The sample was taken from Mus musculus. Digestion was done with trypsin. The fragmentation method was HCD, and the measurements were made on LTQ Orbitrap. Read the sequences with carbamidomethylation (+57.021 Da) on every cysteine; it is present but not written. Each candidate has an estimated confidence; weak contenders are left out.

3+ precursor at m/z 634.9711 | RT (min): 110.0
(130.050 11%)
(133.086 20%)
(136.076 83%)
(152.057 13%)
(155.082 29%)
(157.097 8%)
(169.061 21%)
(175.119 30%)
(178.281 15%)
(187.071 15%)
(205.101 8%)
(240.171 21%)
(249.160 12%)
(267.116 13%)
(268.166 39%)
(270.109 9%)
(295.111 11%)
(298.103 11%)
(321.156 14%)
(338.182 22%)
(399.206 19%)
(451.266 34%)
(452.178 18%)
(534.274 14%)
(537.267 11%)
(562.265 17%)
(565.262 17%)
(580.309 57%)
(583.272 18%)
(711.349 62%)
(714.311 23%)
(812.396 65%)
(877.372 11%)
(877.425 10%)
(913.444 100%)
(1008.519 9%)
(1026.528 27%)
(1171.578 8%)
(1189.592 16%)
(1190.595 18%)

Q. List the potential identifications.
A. EGEPGIMYLTTMELYR
Probability correct: 99%

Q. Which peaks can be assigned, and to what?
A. 136.076 imm(Y) | 155.082 PG internal | 169.061 b2-H2O | 175.119 y1 | 187.071 b2 | 267.116 MY-CO internal | 268.166 PGI internal | 295.111 MY internal | 298.103 b3-H2O | 321.156 y2-NH3 | 338.182 y2 | 399.206 PGIM internal | 451.266 y3 | 452.178 b5-H2O | 565.262 b6-H2O | 580.309 y4 | 583.272 b6 | 711.349 y5 | 714.311 b7 | 812.396 y6 | 877.372 b8 | 913.444 y7 | 1008.519 y8-H2O | 1026.528 y8 | 1171.578 y9-H2O | 1189.592 y9 | 1190.595 y9 iso1

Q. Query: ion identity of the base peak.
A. Ion: y7. m/z: 913.444. Corresponds to the last 7 residues (TTMELYR), charge 1+.

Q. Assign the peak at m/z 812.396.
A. m/z 812.396 is assigned as y6, that is, the last 6 residues (TMELYR), charge 1+.

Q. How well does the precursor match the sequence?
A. Theory gives m/z 634.9707; the error is then +0.6 ppm.